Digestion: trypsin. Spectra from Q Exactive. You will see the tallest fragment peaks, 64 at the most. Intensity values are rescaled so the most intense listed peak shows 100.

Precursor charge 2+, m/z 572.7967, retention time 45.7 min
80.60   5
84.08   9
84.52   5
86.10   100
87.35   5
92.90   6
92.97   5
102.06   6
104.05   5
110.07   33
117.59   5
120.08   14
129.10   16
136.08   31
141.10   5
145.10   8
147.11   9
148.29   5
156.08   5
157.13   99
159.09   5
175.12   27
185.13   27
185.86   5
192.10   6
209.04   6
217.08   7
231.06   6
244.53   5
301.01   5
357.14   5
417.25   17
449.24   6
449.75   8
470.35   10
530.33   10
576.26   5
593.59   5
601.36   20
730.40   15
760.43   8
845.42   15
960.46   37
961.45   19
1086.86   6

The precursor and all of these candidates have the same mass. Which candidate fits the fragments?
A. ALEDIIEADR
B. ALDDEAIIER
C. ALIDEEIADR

Chosen: B (ALDDEAIIER). Matched fragment ions of the b and y series: 3 for A, 7 for B and 3 for C.

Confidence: 90%
Labelled peaks: 86.10 -> imm L/I | 102.06 -> imm E | 157.13 -> a2 | 175.12 -> y1 | 185.13 -> b2 | 231.06 -> internal DD | 417.25 -> y3 | 530.33 -> y4 | 601.36 -> y5 | 730.40 -> y6 | 960.46 -> y8